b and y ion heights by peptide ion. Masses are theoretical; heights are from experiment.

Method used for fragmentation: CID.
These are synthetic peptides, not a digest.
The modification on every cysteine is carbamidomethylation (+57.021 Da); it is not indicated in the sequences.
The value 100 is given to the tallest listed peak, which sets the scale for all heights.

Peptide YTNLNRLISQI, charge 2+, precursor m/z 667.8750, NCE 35
260.160 4 y2
265.118 2 b2
347.193 32 y3
379.161 3 b3
381.698 2 b6(2+)
422.256 1 y7(2+)
438.240 2 b7(2+)
460.277 5 y4
492.245 4 b4
494.782 7 b8(2+)
535.819 13 y9(2+)
538.298 8 b9(2+)
573.361 5 y5
586.343 2 y10(2+)
602.328 83 b10(2+)
606.288 4 b5
729.462 3 y6
762.389 7 b6
843.505 9 y7
875.473 16 b7
956.589 2 y8
988.557 100 b8
1070.632 4 y9
1075.589 13 b9
1203.648 1 b10

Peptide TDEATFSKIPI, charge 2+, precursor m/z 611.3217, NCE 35
229.155 52 y2
342.239 3 y3
346.124 2 b3
417.162 2 b4
440.706 2 b8(2+)
470.334 4 y4
497.248 2 b9(2+)
503.284 2 y9(2+)
518.209 4 b5
545.774 72 b10(2+)
557.366 5 y5
665.278 2 b6
704.434 4 y6
752.310 2 b7
805.482 3 y7
876.519 3 y8
880.405 6 b8
993.489 100 b9
1090.542 3 b10

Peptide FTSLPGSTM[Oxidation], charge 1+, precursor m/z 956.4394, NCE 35
508.207 100 y5
603.314 2 b6
621.291 7 y6
690.346 4 b7
708.323 4 y7
791.393 16 b8

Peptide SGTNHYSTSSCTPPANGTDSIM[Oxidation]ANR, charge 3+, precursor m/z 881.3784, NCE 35
360.199 2 y3
507.234 4 y4
620.318 2 y5
631.793 1 y12(2+)
642.251 3 b12(2+)
660.274 3 b6
680.320 100 y13(2+)
690.778 1 b13(2+)
707.350 4 y6
730.844 9 y14(2+)
747.306 2 b7
774.823 6 b15(2+)
810.859 1 y15(2+)
822.377 5 y7
831.844 11 b16(2+)
848.353 3 b8
854.375 3 y16(2+)
860.355 6 b17(2+)
897.891 1 y17(2+)
910.879 2 b18(2+)
923.425 3 y8
935.385 3 b9
948.415 1 y18(2+)
968.392 3 b19(2+)
980.447 12 y9
991.931 2 y19(2+)
1011.908 2 b20(2+)
1022.417 2 b10
1068.450 2 b21(2+)
1094.490 7 y10
1141.968 1 b22(2+)
1165.527 2 y11
1177.487 2 b23(2+)
1182.448 4 b11
1234.508 3 b24(2+)
1249.537 1 y23(2+)
1262.579 6 y12
1283.496 34 b12
1359.632 11 y13

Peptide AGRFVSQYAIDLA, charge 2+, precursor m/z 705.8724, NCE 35
318.166 3 y3
431.250 2 y4
432.235 2 b4
490.751 6 b9(2+)
502.287 3 y5
531.304 7 b5
547.293 14 b10(2+)
604.807 100 b11(2+)
618.336 3 b6
641.843 1 y11(2+)
661.349 52 b12(2+)
665.350 5 y6
670.354 3 y12(2+)
746.394 7 b7
793.409 1 y7
880.441 3 y8
909.458 8 b8
980.495 10 b9
1093.579 22 b10
1208.606 9 b11